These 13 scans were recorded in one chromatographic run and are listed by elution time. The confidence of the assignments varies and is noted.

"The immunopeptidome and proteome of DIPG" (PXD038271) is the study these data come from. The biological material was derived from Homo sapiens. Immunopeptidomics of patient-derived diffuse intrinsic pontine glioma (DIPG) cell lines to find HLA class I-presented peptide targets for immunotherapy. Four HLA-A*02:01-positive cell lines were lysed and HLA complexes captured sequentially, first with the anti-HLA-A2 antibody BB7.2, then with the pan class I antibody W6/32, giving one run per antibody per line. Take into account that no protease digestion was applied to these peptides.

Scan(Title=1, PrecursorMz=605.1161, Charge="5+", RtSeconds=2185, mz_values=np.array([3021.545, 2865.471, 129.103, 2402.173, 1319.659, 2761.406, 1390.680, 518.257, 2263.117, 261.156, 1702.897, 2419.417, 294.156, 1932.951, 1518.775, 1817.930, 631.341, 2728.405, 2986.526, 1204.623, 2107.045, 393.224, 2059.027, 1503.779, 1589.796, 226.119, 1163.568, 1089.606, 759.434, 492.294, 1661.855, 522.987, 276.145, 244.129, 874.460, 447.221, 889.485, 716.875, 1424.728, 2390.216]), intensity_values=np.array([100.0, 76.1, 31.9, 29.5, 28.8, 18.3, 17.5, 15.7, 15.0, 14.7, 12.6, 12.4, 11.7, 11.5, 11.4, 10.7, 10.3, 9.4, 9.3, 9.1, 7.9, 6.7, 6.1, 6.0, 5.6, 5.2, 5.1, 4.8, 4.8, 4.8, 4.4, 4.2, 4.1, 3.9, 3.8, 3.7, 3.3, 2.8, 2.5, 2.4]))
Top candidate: unidentified
Precursor neutral mass: 3020.544 Da

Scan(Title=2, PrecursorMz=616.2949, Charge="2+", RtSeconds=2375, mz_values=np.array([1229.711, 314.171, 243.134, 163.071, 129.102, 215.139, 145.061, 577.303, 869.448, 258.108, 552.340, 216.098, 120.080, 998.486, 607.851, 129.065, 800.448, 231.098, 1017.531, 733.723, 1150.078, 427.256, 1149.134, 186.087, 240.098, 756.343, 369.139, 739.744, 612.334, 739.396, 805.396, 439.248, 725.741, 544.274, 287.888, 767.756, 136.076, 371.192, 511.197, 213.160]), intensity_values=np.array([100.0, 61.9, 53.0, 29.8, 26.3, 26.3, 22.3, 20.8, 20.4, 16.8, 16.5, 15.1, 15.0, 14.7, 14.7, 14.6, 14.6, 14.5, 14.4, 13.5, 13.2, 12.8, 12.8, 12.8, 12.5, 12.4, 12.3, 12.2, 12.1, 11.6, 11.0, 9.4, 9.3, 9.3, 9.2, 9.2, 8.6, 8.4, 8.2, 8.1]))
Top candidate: LEALGQEQEAGS
Estimated confidence: 98%
Monoisotopic mass: 1230.5728 Da | Backbone bonds with an ion: 7 of 11 | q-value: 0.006 | Protein match: PRA1 family protein 2 (PRAF2, O60831) | Precursor neutral mass: 1230.575 Da | Residues whose order the peaks leave open: L1-E2, G5-Q6, E7-Q8, G11-S12
Peak identities:
163.071	y2+
243.134	b2+
314.171	b3+
427.256	b4+
612.334	b6+
869.448	b8+
998.486	b9+
145.061	y2-H2O+
216.098	y3-H2O+
215.139	a2+
240.098	int(EAG-H2O)
258.108	int(EAG)
371.192	int(EALG)

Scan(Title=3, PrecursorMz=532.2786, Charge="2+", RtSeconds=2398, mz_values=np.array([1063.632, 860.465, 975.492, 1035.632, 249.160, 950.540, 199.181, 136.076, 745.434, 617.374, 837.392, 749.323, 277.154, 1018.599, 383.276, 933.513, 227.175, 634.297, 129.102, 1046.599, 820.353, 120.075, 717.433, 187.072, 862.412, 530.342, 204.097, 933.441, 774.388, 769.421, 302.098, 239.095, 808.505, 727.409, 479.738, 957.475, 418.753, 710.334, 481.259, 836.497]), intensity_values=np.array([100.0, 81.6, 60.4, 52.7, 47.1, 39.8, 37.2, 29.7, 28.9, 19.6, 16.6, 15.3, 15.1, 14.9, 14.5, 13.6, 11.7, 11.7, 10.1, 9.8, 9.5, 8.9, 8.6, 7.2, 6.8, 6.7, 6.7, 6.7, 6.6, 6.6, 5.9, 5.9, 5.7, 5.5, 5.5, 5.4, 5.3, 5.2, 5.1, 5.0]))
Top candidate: LLRFSQDNA
Estimated confidence: 98%
Monoisotopic mass: 1062.5458 Da | Backbone bonds with an ion: 6 of 8 | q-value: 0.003 | Protein match: Cytosol aminopeptidase (LAP3, P28838) | Precursor neutral mass: 1062.543 Da | Residues whose order the peaks leave open: N8-A9
Peak identities:
204.097	y2+
837.392	y7+
227.175	b2+
383.276	b3+
530.342	b4+
617.374	b5+
745.434	b6+
860.465	b7+
187.072	y2-NH3+
302.098	y3-NH3+
820.353	y7-NH3+
933.441	y8-NH3+
957.475	b8-NH3+
199.181	a2+

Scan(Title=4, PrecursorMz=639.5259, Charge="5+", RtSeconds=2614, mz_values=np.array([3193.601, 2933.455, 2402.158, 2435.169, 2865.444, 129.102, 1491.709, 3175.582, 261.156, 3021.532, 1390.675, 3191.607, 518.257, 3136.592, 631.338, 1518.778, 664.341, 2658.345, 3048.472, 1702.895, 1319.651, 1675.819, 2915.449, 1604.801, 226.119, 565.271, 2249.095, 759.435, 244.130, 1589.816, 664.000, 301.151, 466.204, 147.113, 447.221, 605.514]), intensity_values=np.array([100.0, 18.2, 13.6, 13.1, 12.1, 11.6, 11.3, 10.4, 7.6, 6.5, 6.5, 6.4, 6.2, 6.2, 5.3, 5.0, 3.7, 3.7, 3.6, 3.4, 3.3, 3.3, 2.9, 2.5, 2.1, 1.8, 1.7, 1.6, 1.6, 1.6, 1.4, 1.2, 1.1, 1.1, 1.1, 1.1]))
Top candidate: unassigned
Precursor neutral mass: 3192.593 Da

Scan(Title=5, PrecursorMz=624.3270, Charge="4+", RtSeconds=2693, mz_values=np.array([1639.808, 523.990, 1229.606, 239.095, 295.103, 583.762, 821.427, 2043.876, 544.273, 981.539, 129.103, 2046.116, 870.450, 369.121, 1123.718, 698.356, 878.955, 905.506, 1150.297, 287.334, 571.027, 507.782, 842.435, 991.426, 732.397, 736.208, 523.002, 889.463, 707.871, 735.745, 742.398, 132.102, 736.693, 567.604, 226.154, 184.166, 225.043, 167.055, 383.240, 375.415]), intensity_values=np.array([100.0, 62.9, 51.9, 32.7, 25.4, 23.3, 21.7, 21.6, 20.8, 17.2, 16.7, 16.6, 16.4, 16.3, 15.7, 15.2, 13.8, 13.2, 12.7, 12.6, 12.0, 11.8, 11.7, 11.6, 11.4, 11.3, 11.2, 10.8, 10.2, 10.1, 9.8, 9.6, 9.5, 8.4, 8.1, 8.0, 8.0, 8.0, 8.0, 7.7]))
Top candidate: no reliable match
Precursor neutral mass: 2493.279 Da

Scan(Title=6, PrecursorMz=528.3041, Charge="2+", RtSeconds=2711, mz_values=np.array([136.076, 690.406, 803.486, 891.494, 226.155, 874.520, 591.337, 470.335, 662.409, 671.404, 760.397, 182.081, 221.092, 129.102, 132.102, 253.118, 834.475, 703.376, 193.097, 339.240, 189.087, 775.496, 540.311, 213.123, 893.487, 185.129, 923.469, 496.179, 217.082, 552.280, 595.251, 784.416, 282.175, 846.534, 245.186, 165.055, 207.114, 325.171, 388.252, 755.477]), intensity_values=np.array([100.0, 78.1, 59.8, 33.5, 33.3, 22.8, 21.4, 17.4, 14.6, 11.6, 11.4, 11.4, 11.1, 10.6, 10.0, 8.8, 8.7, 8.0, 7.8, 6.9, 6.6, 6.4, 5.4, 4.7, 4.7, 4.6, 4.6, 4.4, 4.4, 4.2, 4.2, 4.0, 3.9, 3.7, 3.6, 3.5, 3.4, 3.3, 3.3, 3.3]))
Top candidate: HRSPLVLAY
Estimated confidence: 85%
Monoisotopic mass: 1054.5924 Da | Backbone bonds with an ion: 4 of 8 | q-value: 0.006 | Protein match: OTU domain-containing protein 7B (OTUD7B, Q6GQQ9) | Precursor neutral mass: 1054.594 Da | Residues whose order the peaks leave open: H1-L5
Peak identities:
182.081	y1+
253.118	y2+
591.337	b5+
690.406	b6+
803.486	b7+
874.520	b8+
662.409	a6+
775.496	a7+
846.534	a8+
185.129	int(LA)
136.076	imm Y

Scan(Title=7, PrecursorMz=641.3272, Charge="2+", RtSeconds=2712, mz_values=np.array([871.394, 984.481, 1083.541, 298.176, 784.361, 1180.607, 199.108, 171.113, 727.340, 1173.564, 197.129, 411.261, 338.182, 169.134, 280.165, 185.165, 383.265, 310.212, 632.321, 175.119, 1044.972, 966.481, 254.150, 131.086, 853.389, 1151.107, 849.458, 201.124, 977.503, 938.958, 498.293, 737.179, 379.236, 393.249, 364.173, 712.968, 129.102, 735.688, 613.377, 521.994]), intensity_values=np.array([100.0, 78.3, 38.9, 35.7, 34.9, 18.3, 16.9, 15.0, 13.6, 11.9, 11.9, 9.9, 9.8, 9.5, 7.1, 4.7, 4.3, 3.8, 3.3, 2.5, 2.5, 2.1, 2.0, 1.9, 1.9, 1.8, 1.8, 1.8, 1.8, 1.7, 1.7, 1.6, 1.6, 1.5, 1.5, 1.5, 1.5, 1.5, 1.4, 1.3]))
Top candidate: PTVISM(ox)KAQEY-(amid)
Estimated confidence: 90%
Monoisotopic mass: 1280.6435 Da | Backbone bonds with an ion: 4 of 10 | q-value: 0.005 | Protein match: Probable helicase senataxin (SETX, Q7Z333) | Precursor neutral mass: 1280.640 Da | Residues whose order the peaks leave open: P1-T2, M6-Y11
Peak identities:
784.361	y6+
871.394	y7+
984.481	y8+
1083.541	y9+
199.108	b2+
298.176	b3+
411.261	b4+
498.293	b5+
853.389	y7-H2O+
966.481	y8-H2O+
280.165	b3-H2O+
393.249	b4-H2O+
171.113	a2+
383.265	a4+
632.321	prec-H2O++
201.124	int(TV)

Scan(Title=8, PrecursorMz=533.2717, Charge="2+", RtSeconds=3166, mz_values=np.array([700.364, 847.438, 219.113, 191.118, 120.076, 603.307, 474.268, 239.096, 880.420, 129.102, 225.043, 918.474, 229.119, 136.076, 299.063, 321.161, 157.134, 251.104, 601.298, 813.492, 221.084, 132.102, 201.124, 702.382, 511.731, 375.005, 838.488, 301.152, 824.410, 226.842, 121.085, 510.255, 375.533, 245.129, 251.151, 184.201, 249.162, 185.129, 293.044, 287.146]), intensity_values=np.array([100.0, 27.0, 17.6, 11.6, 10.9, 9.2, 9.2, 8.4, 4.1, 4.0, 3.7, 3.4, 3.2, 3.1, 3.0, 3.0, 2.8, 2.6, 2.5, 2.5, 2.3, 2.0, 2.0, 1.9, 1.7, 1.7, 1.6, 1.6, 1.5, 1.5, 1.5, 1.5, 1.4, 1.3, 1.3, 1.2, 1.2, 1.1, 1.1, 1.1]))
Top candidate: FAFPEAREV
Estimated confidence: 98%
Monoisotopic mass: 1064.5291 Da | Backbone bonds with an ion: 5 of 8 | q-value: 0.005 | Protein match: Transmembrane protein 132B (TMEM132B, Q14DG7) | Precursor neutral mass: 1064.529 Da | Residues whose order the peaks leave open: A6-V9
Peak identities:
474.268	y4+
603.307	y5+
700.364	y6+
847.438	y7+
918.474	y8+
219.113	b2+
229.119	y2-H2O+
191.118	a2+
245.129	int(FP)

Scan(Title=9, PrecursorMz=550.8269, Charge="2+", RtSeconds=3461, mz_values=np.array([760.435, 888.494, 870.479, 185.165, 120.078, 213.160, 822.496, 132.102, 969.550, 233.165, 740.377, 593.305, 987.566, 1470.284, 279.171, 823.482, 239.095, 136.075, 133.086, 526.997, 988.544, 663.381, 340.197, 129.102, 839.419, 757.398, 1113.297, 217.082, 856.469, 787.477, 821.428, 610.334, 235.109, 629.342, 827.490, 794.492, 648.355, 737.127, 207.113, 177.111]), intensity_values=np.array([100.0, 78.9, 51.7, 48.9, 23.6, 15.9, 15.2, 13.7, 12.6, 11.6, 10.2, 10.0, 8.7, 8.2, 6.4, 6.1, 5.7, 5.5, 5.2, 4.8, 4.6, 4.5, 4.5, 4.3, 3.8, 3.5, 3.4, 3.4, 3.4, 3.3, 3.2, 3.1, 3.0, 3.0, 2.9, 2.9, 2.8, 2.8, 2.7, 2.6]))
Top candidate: LVQPRVEFI
Estimated confidence: 98%
Monoisotopic mass: 1099.6390 Da | Backbone bonds with an ion: 6 of 8 | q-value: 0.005 | Protein match: Importin subunit beta-1 (KPNB1, Q14974) | Precursor neutral mass: 1099.639 Da | Residues whose order the peaks leave open: R5-E7
Peak identities:
132.102	y1+
279.171	y2+
663.381	y5+
760.435	y6+
888.494	y7+
987.566	y8+
213.160	b2+
969.550	b8+
870.479	y7-H2O+
185.165	a2+
629.342	int(PRVEF)

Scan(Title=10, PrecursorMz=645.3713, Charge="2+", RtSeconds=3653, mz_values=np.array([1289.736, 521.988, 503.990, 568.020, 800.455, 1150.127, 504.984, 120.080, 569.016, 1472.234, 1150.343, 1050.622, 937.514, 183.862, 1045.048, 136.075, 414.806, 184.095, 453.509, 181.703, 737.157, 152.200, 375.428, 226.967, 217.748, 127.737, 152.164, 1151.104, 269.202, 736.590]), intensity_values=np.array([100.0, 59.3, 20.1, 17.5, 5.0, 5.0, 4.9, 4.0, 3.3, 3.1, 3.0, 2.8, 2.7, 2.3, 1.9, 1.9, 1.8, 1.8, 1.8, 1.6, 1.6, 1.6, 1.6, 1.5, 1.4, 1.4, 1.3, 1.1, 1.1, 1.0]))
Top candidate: no reliable match
Precursor neutral mass: 1288.728 Da

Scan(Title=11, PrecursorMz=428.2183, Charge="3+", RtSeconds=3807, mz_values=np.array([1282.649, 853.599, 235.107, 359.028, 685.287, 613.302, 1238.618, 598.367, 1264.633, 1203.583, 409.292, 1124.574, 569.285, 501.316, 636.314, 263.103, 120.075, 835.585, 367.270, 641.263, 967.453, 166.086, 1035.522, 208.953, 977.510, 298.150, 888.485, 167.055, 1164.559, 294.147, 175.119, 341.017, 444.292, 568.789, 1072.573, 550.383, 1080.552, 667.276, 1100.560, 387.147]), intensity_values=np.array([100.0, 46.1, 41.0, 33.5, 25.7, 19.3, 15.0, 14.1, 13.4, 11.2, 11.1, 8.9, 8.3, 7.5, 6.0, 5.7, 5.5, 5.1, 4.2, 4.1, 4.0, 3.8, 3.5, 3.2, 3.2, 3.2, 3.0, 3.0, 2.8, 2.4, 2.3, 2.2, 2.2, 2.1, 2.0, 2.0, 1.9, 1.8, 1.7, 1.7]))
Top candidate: unidentified
Precursor neutral mass: 1281.633 Da

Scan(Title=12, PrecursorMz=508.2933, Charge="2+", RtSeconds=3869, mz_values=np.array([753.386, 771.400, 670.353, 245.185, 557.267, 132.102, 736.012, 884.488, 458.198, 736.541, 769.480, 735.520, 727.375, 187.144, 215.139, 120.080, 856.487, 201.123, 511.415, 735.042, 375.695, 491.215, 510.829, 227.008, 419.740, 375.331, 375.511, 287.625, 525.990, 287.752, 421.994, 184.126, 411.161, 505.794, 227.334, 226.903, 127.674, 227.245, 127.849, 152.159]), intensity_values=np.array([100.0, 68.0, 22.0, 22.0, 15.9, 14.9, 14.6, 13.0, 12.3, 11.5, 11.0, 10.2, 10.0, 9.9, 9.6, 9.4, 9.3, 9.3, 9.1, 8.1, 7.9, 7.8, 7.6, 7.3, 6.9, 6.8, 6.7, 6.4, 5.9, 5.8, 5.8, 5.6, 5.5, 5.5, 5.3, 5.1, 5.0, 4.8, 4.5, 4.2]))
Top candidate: REGDVLTLL
Estimated confidence: 80%
Other candidates: REGDVITII, 15%
Mass alone cannot separate the I and L versions.
Precursor neutral mass: 1014.572 Da
Peak identities, assuming the first:
132.102	y1+
245.185	y2+
458.198	b4+
557.267	b5+
670.353	b6+
771.400	b7+
884.488	b8+
753.386	b7-H2O+
856.487	a8+
187.144	int(LT-CO)
215.139	int(LT)

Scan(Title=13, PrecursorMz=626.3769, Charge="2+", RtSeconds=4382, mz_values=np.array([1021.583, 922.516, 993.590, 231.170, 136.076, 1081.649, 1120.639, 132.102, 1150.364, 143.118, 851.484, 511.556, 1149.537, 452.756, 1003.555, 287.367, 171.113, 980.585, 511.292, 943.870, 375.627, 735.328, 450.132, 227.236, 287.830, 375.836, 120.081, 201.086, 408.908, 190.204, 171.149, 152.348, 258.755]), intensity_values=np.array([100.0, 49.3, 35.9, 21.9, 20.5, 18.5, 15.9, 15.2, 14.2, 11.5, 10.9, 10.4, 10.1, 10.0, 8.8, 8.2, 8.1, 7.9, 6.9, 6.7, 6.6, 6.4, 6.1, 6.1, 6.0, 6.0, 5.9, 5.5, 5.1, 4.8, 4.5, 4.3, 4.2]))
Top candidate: VATFLRYAVVL
Estimated confidence: 95%
Monoisotopic mass: 1250.7387 Da | Backbone bonds with an ion: 6 of 10 | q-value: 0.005 | Protein match: Stearoyl-CoA desaturase (SCD, O00767) | Precursor neutral mass: 1250.739 Da | Residues whose order the peaks leave open: V1-A2, F4-Y7
Peak identities:
132.102	y1+
231.170	y2+
980.585	y8+
1081.649	y9+
171.113	b2+
851.484	b7+
922.516	b8+
1021.583	b9+
511.292	b9++
1120.639	b10+
452.756	b8-H2O++
1003.555	b9-H2O+
143.118	a2+
993.590	a9+
120.081	imm F
136.076	imm Y